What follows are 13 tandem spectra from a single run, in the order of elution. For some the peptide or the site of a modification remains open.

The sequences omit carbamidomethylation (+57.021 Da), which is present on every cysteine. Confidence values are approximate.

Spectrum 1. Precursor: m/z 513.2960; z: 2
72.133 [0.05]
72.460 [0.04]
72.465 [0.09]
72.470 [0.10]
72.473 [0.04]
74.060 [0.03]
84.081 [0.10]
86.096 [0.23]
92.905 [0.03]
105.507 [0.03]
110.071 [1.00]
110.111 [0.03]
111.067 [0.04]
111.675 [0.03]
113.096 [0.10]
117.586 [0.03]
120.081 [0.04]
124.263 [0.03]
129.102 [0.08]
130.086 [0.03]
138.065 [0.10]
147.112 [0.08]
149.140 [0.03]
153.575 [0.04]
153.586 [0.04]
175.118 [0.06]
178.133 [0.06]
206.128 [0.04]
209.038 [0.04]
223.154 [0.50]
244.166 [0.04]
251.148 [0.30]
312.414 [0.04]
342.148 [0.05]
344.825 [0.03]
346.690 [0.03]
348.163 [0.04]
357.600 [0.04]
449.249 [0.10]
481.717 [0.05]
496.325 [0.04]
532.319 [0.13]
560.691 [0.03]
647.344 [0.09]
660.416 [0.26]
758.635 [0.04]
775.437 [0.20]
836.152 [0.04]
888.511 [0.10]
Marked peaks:
imm(H)	110.071
a2	223.154
b2	251.148
y5	660.416
imm(L/I)	86.096
y6	775.437
imm(K-NH3)	84.081
y1-H2O	129.102
y1	147.112
b3-H2O	348.163
y4-NH3	496.325
imm(F)	120.081
y1-NH3	130.086
Assignment: HLDFPLRK, probable, 90%
Bonds covered: 3 of 7; Source protein: Uncharacterized protein (NITMOv2_4428, A0A0K2GIL4); Position in protein: 407-414

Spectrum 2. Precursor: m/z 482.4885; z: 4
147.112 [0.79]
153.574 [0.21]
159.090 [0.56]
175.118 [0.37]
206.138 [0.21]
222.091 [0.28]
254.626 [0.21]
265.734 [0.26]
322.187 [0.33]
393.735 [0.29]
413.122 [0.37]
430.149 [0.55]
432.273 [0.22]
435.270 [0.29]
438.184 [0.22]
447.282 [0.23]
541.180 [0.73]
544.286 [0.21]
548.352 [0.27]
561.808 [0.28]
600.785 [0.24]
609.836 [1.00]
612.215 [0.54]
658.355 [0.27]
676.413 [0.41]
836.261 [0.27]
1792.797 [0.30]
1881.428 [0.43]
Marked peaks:
y10^2	609.836
y1	147.112
b4	541.180
imm(W)	159.090
b5	612.215
b3	413.122
y5	658.355
Assignment: HCDQAPPAHVRPDLWK, probable, 90%
Bonds covered: 6 of 15; Source protein: PD-(D/E)XK endonuclease-like domain-containing protein (NITMOv2_2265, A0A0K2GCJ3); Position in protein: 383-398

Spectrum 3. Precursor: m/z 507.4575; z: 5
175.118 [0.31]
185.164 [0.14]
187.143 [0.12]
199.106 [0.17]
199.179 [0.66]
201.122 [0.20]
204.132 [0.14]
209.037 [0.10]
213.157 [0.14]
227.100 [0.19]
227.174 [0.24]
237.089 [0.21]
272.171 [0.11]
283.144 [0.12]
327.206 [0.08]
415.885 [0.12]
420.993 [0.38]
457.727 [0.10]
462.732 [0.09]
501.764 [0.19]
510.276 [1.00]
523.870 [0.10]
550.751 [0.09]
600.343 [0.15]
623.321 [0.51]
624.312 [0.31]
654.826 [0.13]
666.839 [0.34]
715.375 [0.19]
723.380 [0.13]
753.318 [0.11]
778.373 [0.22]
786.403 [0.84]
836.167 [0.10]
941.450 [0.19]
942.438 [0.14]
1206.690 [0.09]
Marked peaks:
b5	510.276
y10^2	623.321
y11^2	666.839
b7	624.312
y1	175.118
b9	778.373
int LS	201.122
y8-NH3^2	501.764
int PE	227.100
b10	941.450
int PE-CO	199.106
y12^2	723.380
a2	187.143
y10^3	415.885
Assignment: TLHGTGGPGYFLSPEPNDRPHKR, probable, 90%
Bonds covered: 8 of 22; Source protein: Peptidyl-prolyl cis-trans isomerase (ppiC, A0A0K2GG93); Position in protein: 88-110

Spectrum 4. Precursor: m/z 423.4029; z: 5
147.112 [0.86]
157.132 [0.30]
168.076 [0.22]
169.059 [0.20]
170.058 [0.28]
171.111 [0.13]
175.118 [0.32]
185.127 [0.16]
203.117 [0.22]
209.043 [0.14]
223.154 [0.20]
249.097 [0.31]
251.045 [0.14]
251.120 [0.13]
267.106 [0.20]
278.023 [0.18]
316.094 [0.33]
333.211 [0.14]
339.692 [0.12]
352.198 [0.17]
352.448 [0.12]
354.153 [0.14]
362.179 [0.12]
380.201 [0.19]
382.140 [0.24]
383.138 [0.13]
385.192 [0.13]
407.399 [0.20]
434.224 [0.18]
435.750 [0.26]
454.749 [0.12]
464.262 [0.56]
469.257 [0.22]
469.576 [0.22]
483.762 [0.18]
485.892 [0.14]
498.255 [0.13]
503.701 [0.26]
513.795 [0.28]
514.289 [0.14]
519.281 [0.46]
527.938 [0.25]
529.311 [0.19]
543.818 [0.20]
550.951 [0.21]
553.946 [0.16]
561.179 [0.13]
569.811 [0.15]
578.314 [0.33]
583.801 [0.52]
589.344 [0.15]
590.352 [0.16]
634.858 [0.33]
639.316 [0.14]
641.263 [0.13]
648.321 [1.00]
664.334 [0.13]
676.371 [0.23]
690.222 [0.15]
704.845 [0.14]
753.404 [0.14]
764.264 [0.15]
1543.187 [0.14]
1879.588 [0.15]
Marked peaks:
y1	147.112
y8^2	464.262
y10^2	578.314
b3-NH3	316.094
y11^2	634.858
y9^2	513.795
y7^2	435.750
y12^3	469.257
b2-H2O	168.076
b2-NH3	169.059
b6-H2O	690.222
y10-NH3^2	569.811
y3	333.211
b5-H2O	561.179
int GHRF	498.255
Assignment: QGM(+15.99)MDEHIEVGHRFPSVK, favoured, 75%; alternatively QGMM(+15.99)DEHIEVGHRFPSVK, outside chance, 15%
The fragments leave the site open.
Source protein: Chlorite dismutase (cld2, A0A0K2GDB5); Position in protein: 158-175

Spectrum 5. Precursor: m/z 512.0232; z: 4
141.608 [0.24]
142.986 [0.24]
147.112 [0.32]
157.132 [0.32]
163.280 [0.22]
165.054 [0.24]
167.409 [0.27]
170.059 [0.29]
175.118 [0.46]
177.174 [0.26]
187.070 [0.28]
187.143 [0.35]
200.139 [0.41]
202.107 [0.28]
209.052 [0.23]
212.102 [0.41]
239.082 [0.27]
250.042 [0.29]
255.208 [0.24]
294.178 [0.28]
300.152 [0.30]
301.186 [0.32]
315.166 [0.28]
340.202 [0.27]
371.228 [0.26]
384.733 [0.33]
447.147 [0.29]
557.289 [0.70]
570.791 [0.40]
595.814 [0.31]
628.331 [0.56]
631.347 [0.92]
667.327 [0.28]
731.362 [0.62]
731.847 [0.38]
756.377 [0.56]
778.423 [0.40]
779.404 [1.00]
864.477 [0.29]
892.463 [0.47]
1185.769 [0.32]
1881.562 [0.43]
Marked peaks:
y6	631.347
b5	557.289
b7	756.377
b6	628.331
y8	892.463
y7	778.423
y1	147.112
y3	301.186
y11^2	595.814
int LDA	300.152
b3	371.228
Assignment: KELDAAQVALNNFSSRPGK, secure, 99%
Bonds covered: 10 of 18; Source protein: Putative dihem cytochrome c (NITMOv2_0741, A0A0K2G990); Position in protein: 202-220

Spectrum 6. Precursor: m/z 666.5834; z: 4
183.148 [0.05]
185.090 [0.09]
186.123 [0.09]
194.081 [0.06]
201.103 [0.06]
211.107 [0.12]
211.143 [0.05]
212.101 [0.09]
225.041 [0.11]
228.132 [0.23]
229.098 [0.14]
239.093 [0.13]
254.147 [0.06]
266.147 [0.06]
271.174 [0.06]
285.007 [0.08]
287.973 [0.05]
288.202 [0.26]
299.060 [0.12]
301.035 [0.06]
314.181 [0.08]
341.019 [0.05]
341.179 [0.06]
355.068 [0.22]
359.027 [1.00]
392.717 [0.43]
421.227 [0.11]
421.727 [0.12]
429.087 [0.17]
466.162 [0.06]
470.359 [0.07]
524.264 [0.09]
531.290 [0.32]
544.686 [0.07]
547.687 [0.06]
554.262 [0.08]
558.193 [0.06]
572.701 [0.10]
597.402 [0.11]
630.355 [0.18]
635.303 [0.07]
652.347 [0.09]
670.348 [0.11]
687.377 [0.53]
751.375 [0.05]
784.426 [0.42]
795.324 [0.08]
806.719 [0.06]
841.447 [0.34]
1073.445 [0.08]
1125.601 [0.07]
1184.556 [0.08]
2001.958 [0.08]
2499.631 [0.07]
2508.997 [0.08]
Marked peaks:
y6	687.377
y7^2	392.717
y7	784.426
y8	841.447
y4	531.290
y2	288.202
b2	228.132
y5	630.355
int PM	229.098
y8^2 iso1	421.727
b2-NH3	211.107
b6	670.348
y8^2	421.227
int GK	186.123
int GPG	212.101
int PS	185.090
b6-H2O	652.347
int QGK	314.181
int PM-CO	201.103
y2-NH3	271.174
int VGP	254.147
int PSVG	341.179
y4^2	266.147
Assignment: VQQGKEPDDWKPMPSVGPGVNEIR, probable, 90%
Bonds covered: 8 of 23; Source protein: Phage-related protein (NITMOv2_4365, A0A0K2GIH4); Position in protein: 32-55

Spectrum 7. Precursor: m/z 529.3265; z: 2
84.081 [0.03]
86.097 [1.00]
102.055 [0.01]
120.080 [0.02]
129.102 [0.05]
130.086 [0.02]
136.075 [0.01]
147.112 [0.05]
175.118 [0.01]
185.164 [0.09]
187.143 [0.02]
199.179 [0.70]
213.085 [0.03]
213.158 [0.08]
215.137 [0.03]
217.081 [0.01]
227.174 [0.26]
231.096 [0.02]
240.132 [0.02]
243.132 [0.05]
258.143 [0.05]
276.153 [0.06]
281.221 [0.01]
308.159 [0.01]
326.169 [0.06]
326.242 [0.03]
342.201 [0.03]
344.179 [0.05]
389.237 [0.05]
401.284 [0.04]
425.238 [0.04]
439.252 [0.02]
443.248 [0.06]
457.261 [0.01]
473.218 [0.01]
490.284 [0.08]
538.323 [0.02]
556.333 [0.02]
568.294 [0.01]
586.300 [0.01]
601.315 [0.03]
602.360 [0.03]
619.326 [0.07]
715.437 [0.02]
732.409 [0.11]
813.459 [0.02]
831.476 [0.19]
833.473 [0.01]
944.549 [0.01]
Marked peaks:
imm(L/I)	86.097
a2	199.179
b2	227.174
y7	831.476
y6	732.409
int IV-CO	185.164
y4	490.284
int IV	213.158
y5	619.326
y2	276.153
int VLET	443.248
y2-H2O	258.143
y3	389.237
int LE	243.132
y1	147.112
y1-H2O	129.102
int TL	215.137
imm(K-NH3)	84.081
y5-H2O	601.315
int VLE	342.201
b3	326.242
y1-NH3	130.086
int TL-CO	187.143
y7-H2O	813.459
imm(E)	102.055
int ETLE	473.218
Assignment: LIVLETLEK, secure, 99%
Bonds covered: 7 of 8; Source protein: HEAT repeat domain-containing protein (NITMOv2_4500, A0A0K2GJ22); Position in protein: 404-412
Probable second peptide in the scan: ETLLSQIVR (2+, m/z 529.81): y1 175.118, b2 231.096, b3 344.179, b4 457.261, y5 602.360, y6 715.437

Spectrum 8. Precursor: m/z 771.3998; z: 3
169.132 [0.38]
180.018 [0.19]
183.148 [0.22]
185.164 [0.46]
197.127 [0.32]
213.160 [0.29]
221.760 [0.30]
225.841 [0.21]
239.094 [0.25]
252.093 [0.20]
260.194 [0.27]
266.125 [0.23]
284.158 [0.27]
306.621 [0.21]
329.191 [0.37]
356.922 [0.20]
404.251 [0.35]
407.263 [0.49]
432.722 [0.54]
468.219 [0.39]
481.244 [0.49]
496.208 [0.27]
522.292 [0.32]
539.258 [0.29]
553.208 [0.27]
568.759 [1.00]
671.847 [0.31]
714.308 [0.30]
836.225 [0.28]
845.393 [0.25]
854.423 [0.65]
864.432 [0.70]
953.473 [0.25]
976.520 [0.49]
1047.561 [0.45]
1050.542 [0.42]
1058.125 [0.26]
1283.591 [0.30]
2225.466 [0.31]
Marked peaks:
b7	864.432
y8	854.423
b7^2	432.722
b8^2	481.244
a2	185.164
y10	1050.542
y4	404.251
b2	213.160
int SPV	284.158
Assignment: LVVHYHDPLTSPVSYAEGTVK, probable, 90%
Bonds covered: 6 of 20; Source protein: Uncharacterized protein (NITMOv2_4591, A0A0K2GJ39); Position in protein: 188-208

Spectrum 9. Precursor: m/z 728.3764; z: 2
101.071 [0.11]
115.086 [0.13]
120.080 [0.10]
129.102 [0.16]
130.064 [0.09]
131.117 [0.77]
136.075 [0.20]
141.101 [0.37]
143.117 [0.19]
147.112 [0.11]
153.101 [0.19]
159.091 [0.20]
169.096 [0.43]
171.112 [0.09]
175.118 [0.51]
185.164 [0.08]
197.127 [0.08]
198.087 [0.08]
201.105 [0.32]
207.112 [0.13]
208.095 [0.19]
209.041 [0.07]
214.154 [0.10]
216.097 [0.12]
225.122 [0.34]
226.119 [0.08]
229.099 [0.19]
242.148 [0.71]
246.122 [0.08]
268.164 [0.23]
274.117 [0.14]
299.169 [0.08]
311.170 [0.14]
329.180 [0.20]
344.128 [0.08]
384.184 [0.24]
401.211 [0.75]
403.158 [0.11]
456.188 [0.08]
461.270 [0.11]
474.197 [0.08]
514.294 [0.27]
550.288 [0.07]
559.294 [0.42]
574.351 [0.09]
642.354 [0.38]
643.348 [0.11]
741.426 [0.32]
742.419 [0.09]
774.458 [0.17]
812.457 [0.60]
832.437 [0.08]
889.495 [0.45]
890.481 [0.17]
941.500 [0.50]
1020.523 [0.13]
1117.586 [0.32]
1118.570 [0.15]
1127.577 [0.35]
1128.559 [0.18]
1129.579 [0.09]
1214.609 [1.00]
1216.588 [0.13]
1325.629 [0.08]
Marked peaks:
y10	1214.609
y3	401.211
b2	242.148
y7	812.457
y1	175.118
y8	941.500
y5	642.354
y9	1127.577
b2-NH3	225.122
y6	741.426
y4	514.294
y3-NH3	384.184
imm(W)	159.091
b3	329.180
int AV-CO	143.117
int SW	274.117
b3-H2O	311.170
int QS	216.097
int SWE	403.158
imm(Q)	101.071
a2	214.154
int AV	171.112
int QS-H2O	198.087
int AVQ	299.169
int SWEA	474.197
int SW-CO	246.122
y11-NH3	1325.629
Assignment: LQSWEAVQIPER, secure, 99%
Bonds covered: 9 of 11; Source protein: Putative Efflux transporter, membrane fusion protein (NITMOv2_4292, A0A0K2GIH5); Position in protein: 36-47

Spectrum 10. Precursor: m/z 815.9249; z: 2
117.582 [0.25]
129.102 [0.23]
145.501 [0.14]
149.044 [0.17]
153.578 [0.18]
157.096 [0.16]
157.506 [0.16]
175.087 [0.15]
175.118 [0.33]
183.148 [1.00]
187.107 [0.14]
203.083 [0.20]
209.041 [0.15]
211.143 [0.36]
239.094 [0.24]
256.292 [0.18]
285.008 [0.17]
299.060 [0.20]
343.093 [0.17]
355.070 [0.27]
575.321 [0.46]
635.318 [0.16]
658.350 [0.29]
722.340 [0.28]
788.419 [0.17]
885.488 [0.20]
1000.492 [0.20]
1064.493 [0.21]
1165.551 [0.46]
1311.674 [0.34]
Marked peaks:
y10	1165.551
y1	175.118
y6-CH4SO	658.350
y6	722.340
a2	129.102
y9	1064.493
y5	635.318
b2	157.096
Assignment: VGVPITDNLSALM(+15.99)ER, probable, 90%
Bonds covered: 6 of 14; Source protein: 4-hydroxy-tetrahydrodipicolinate reductase (dapB, A0A0K2G7A9); Position in protein: 54-68

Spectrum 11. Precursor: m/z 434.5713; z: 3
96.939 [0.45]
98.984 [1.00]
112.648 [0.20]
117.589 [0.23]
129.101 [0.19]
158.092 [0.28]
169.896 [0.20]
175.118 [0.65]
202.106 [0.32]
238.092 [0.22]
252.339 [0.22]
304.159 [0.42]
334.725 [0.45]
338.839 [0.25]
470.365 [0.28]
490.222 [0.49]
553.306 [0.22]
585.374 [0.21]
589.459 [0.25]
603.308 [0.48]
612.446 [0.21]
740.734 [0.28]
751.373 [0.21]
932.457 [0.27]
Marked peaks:
y1	175.118
y4	490.222
y5	603.308
y2	304.159
y1-NH3	158.092
Assignment: STLVNALLGEER, probable, 90%
Bonds covered: 4 of 11; Source protein: GTPase Der (der, A0A0K2GJ36); Position in protein: 201-212

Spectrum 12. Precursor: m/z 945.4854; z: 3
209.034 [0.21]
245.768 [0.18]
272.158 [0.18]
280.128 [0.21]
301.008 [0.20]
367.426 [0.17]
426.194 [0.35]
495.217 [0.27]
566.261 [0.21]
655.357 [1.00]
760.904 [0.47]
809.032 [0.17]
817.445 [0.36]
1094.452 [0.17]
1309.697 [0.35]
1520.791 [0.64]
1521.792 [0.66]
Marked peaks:
y12^2	655.357
y14 iso1	1521.792
y14	1520.791
y14^2	760.904
y15^2	817.445
y12	1309.697
b4	426.194
b5-H2O	495.217
b3-H2O	280.128
b6-H2O	566.261
int TAV	272.158
Assignment: (-17.03)-QSVQSATSSATAVIPNPPTIKDSPAVER, uncertain, 60%

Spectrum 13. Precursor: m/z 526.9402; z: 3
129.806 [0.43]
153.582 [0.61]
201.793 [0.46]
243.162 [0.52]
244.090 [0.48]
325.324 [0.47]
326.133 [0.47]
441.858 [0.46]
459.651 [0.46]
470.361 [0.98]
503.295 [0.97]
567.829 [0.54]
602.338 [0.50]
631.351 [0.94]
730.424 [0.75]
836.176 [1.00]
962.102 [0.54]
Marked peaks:
y4	503.295
y5	631.351
y6	730.424
b2	244.090
Assignment: NESYELIVQSLQR, probable, 90%
Bonds covered: 4 of 12; Source protein: FlgO domain-containing protein (NITMOv2_1088, A0A0K2G9I6); Position in protein: 198-210

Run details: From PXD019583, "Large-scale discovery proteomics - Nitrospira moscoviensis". Sample origin: Nitrospira moscoviensis. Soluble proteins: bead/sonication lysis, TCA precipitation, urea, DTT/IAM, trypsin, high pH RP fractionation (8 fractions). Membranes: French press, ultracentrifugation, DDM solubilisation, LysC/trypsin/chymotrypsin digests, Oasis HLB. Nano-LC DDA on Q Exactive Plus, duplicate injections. Recorded for this sample: run type: fraction series; strain: M-1; genome: NZ_CP011801.1; material: cells; medium: NOB mineral salts medium with nitrite; setting: membrane bioreactor, steady state; extract: soluble protein fraction, high pH reversed-phase fractionated; fraction: high pH fraction 5. Proteins were subjected to digestion with trypsin.